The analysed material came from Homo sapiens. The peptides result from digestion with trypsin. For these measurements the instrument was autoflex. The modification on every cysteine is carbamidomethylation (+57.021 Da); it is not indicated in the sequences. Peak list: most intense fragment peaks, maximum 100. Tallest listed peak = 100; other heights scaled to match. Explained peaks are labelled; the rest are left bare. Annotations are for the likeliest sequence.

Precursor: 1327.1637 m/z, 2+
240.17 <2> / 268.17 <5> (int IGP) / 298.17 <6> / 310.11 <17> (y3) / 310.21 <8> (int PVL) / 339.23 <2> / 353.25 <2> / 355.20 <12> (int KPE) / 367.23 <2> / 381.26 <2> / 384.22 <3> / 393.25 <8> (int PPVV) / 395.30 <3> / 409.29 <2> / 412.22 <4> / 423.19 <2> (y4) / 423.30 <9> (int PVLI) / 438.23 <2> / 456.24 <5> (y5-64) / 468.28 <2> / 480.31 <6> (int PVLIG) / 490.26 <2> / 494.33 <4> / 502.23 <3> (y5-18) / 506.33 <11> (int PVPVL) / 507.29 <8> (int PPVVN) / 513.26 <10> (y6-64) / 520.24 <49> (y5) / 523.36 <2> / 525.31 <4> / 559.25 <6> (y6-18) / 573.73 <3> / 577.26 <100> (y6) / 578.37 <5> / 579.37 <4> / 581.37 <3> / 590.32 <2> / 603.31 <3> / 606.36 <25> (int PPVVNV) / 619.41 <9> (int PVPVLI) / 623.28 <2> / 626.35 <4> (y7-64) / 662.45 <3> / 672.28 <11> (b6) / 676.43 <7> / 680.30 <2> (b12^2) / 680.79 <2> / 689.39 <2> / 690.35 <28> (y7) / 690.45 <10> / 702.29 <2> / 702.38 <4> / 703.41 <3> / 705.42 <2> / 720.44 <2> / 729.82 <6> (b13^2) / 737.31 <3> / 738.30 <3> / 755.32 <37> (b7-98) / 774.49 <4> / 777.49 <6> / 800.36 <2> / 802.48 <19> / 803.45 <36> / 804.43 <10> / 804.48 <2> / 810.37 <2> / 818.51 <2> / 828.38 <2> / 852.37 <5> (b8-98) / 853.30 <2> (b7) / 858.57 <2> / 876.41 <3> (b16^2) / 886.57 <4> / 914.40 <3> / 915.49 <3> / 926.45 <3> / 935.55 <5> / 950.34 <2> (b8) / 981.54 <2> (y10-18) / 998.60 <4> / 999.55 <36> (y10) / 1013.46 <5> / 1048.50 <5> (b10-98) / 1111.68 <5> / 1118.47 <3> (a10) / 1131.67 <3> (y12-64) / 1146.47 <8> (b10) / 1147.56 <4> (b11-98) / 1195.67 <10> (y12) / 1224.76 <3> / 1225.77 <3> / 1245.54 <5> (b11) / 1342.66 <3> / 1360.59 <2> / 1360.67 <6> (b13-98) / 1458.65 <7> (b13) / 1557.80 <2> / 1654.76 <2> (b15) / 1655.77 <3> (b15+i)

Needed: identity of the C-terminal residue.
M (methionine).

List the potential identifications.
DSDKPET[+79.9663]PPVVNVPVPVLIGPISGM[+15.9949]
Probability correct: 98%

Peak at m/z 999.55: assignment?
Ion y10 is the peak at m/z 999.55: the last 10 residues (PVLIGPISGM), charge 1+.

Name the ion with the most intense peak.
The annotation at m/z 577.26 is y6, which stands for the last 6 residues (GPISGM), charge 1+.

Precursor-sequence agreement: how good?
m/z (calc) = 1327.1634; error = +0.3 ppm.